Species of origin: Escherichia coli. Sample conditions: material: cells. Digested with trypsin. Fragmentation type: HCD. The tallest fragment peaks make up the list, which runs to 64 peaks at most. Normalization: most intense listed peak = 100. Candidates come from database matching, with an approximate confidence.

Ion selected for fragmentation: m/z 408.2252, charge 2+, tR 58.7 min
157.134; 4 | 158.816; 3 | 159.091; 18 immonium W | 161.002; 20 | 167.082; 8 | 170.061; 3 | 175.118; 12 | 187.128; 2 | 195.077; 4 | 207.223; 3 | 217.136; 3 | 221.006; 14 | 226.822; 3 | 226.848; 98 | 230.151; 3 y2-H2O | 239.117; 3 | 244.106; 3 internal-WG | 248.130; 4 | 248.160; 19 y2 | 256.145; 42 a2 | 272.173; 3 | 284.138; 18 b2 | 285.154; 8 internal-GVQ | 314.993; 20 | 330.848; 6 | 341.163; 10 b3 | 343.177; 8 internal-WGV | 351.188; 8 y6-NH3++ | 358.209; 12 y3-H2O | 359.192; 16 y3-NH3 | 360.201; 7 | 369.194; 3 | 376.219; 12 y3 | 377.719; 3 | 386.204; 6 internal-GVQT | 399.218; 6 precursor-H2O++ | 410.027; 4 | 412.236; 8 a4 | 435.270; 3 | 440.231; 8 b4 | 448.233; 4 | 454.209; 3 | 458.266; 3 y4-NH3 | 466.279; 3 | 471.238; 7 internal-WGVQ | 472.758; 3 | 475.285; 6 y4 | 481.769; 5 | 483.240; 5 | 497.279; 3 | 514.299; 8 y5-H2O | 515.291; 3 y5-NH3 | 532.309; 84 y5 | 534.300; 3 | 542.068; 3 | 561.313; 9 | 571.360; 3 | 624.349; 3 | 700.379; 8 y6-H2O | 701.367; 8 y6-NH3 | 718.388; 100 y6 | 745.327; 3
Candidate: PWGVQTK, firm, 99%
Chemical formula: C38H58N10O10
Monoisotopic mass: 814.4337 Da
Precursor mass error: +2.6 ppm
Share of listed intensity explained: 60%
Cleavages seen: 5 of 6
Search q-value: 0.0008
Source protein: Large ribosomal subunit protein uL2 (rplB, P60424)
Specificity: one end was not made by the enzyme
Order taken from the database: T6-K7